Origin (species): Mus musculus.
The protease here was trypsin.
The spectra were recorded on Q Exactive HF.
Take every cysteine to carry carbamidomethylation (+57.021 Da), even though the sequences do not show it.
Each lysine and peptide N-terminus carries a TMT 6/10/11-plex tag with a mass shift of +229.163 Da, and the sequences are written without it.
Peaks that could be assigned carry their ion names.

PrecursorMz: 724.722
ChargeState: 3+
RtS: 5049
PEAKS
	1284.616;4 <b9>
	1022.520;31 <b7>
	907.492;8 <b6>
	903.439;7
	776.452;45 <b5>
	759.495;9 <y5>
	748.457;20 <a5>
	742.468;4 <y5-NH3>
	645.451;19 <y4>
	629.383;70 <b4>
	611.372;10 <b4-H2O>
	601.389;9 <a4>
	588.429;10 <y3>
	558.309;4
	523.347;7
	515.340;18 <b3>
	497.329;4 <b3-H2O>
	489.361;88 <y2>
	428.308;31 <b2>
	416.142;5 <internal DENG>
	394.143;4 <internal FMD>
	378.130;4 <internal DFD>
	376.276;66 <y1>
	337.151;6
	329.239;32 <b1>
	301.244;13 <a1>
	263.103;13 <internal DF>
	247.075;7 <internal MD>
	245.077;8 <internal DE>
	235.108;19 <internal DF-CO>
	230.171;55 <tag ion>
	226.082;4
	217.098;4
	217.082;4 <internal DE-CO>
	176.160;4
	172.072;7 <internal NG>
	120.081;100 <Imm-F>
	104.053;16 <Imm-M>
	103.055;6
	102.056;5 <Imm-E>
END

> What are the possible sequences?
VVSNFMDFDENGVLK
How sure: 99%

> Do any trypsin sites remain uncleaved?
The peptide contains none.

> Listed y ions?
y1, y2, y3, y4 and y5.

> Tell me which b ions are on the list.
b1, b2, b3, b4, b5, b6, b7 and b9.

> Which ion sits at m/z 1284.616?
m/z: 1284.616 | Ion: b9 | Description: the first 9 residues (VVSNFMDFD), charge 1+